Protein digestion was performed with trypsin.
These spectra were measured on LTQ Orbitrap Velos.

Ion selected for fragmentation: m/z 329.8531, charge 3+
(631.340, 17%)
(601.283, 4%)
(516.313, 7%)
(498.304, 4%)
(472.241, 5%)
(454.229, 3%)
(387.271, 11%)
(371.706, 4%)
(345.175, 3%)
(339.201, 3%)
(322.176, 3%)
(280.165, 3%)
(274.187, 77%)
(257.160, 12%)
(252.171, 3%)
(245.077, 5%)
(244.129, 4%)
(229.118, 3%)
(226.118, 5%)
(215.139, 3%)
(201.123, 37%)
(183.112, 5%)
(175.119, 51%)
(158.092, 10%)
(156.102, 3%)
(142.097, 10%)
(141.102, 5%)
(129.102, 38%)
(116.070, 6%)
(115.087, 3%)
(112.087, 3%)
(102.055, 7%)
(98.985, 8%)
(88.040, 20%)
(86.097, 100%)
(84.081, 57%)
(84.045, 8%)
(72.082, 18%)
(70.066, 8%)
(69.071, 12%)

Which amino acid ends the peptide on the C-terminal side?
Arginine, symbol R.

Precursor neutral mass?
986.537 Da [(m/z − 1.00728) × 3].

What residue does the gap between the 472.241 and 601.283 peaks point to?
Between the peaks lies a gap of 129.042, matching glutamate (E), for which the residue mass is 129.043.

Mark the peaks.
y1 at 175.119; y2 at 274.187; y3 at 387.271; y4 at 516.313; y5 at 631.340; b2 at 229.118; b4 at 472.241; b5 at 601.283; y1-NH3 at 158.092; y2-NH3 at 257.160; y4-H2O at 498.304; y6-NH3^2+ at 371.706; b3-H2O at 339.201; b4-H2O at 454.229; a1 at 88.040; a2 at 201.123; KD internal at 244.129; DE internal at 245.077; imm V at 72.082; imm E-H2O at 84.045; imm K-NH3 at 84.081; imm L/I at 86.097; imm E at 102.055; imm R-NH3 at 112.087

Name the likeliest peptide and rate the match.
  DLKDEIVR, 0.99

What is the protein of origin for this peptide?
Desmoplakin (DSP, P15924), residues 1248 to 1255.